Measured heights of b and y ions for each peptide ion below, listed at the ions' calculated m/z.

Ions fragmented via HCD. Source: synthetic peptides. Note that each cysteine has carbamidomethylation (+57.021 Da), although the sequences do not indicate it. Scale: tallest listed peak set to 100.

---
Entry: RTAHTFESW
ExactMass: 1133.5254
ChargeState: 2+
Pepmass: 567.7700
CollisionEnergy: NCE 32
MZ: [205.097, 233.630, 258.156, 284.154, 292.129, 329.193, 357.688, 421.172, 422.209, 465.725, 466.252, 567.300, 714.368, 806.347, 843.411, 930.443]
ab: [73, 20, 3, 73, 75, 13, 30, 4, 100, 53, 68, 52, 32, 2, 70, 23]
annotation: ["y1", "b4(2+)", "b2", "b5(2+)", "y2", "b3", "b6(2+)", "y3", "b7(2+)", "b8(2+)", "b4", "b5", "b6", "y6", "b7", "b8"]

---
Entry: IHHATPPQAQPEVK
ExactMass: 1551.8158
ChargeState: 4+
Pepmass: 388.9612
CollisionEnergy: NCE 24
MZ: [147.113, 236.642, 246.181, 251.150, 252.138, 280.651, 294.824, 318.503, 329.177, 375.224, 377.703, 388.209, 441.733, 459.246, 472.277, 477.251, 497.272, 560.294, 583.314, 600.335, 657.347, 671.372, 882.458]
ab: [5, 11, 26, 4, 2, 4, 8, 4, 24, 4, 31, 7, 53, 3, 100, 16, 2, 31, 13, 3, 4, 9, 2]
annotation: ["y1", "y4(2+)", "y2", "b2", "b7(3+)", "b5(2+)", "b8(3+)", "b9(3+)", "b6(2+)", "y3", "b7(2+)", "b3", "b8(2+)", "b4", "y4", "b9(2+)", "y9(2+)", "b5", "y11(2+)", "y5", "b6", "y6", "b8"]

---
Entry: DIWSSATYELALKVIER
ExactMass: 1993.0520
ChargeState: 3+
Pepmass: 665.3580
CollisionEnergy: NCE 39
MZ: [175.119, 229.118, 304.162, 379.250, 414.769, 415.198, 417.246, 471.311, 516.314, 535.832, 617.364, 644.409, 667.888, 703.406, 746.922, 757.493, 790.438, 828.530, 883.478, 941.614, 1070.657, 1233.720, 1334.768, 1405.805, 1492.837, 1579.869]
ab: [46, 24, 10, 5, 5, 7, 27, 15, 51, 7, 22, 59, 17, 5, 12, 63, 15, 100, 2, 78, 71, 49, 32, 7, 5, 5]
annotation: ["y1", "b2", "y2", "y6(2+)", "y7(2+)", "b3", "y3", "y8(2+)", "y4", "y9(2+)", "y10(2+)", "y5", "y11(2+)", "y12(2+)", "y13(2+)", "y6", "y14(2+)", "y7", "y15(2+)", "y8", "y9", "y10", "y11", "y12", "y13", "y14"]

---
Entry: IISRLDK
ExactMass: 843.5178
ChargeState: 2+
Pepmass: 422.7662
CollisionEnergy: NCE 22
MZ: [147.113, 227.175, 262.140, 366.224, 583.393, 618.357, 698.420, 731.441]
ab: [13, 21, 2, 10, 2, 100, 26, 32]
annotation: ["y1", "b2", "y2", "y6(2+)", "b5", "y5", "b6", "y6"]

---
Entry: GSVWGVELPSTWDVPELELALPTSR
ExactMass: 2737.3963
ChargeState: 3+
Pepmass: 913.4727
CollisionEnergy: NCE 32
MZ: [175.119, 244.129, 363.199, 430.208, 460.251, 487.230, 573.336, 586.298, 613.343, 644.373, 715.341, 757.457, 828.425, 886.499, 955.997, 999.583, 1012.539, 1113.557, 1128.626, 1225.679, 1324.747, 1439.774, 1513.732]
ab: [28, 5, 4, 9, 84, 8, 43, 14, 16, 56, 9, 38, 12, 31, 5, 19, 6, 3, 10, 100, 9, 9, 8]
annotation: ["y1", "b3", "y3", "b4", "y4", "b5", "y5", "b6", "y11(2+)", "y6", "b7", "y7", "b8", "y8", "y17(2+)", "y9", "y18(2+)", "b11", "y10", "y11", "y12", "y13", "b14"]

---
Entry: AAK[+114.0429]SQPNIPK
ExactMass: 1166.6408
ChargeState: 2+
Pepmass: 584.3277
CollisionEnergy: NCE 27
MZ: [143.081, 147.113, 244.166, 357.250, 385.219, 471.293, 472.251, 513.291, 548.809, 568.345, 600.310, 696.404, 783.436, 811.406, 924.490, 1025.574]
ab: [8, 9, 100, 5, 61, 3, 7, 51, 18, 54, 20, 11, 88, 5, 50, 10]
annotation: ["b2", "y1", "y2", "y3", "b3", "y4", "b4", "y8(2+)", "y9(2+)", "y5", "b5", "y6", "y7", "b7", "b8", "y8"]

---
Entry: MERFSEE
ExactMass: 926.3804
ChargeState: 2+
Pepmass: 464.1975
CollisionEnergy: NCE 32
MZ: [148.060, 261.090, 390.671, 417.191, 564.260, 651.292, 667.305, 780.334, 796.347]
ab: [100, 11, 8, 43, 15, 74, 54, 94, 96]
annotation: ["y1", "b2", "b6(2+)", "b3", "b4", "b5", "y5", "b6", "y6"]